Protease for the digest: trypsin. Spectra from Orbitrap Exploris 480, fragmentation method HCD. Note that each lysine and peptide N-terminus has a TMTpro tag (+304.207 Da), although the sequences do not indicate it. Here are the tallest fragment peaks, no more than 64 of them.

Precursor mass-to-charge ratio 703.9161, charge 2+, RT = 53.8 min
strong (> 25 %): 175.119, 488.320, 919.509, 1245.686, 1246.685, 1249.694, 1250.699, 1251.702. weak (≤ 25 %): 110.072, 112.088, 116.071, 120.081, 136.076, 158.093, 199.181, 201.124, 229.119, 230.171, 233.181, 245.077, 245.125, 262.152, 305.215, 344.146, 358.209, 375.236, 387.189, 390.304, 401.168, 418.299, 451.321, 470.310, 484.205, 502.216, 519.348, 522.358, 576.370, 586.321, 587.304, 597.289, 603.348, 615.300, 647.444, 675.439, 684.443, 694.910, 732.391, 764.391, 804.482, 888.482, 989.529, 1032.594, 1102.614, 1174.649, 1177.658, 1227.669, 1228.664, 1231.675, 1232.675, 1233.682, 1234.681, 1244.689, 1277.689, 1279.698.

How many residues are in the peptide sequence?
10 residues long.

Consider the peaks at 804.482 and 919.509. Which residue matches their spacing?
Delta = 115.027; match: aspartate (D) (residue mass 115.027).

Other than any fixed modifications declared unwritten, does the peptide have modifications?
No.

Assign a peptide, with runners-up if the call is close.
ITGVEDIISR
Match probability: 99%

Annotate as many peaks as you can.
488.32 = y4 | 919.51 = b6 | 175.12 = y1 | 418.30 = b1 | 989.53 = y9 | 603.35 = y5 | 390.30 = a1 | 305.22 = intact tag | 245.13 = y2-NH3 | 675.44 = b4 | 576.37 = b3 | 888.48 = y8 | 158.09 = y1-NH3 | 262.15 = y2 | 1032.59 = b7 | 375.24 = y3 | 519.35 = b2 | 112.09 = Imm-R-NH3 | 804.48 = b5 | 358.21 = y3-NH3 | 470.31 = y4-H2O | 732.39 = y6 | 245.08 = int(ED) | 586.32 = y5-NH3 | 201.12 = int(IS) | 401.17 = int(GVED) | 229.12 = int(VE) | 647.44 = a4 | 694.91 = prec-H2O++ | 387.19 = int(TGVE) | 344.15 = int(VED)

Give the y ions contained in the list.
y1, y2, y3, y4, y5, y6, y8 and y9.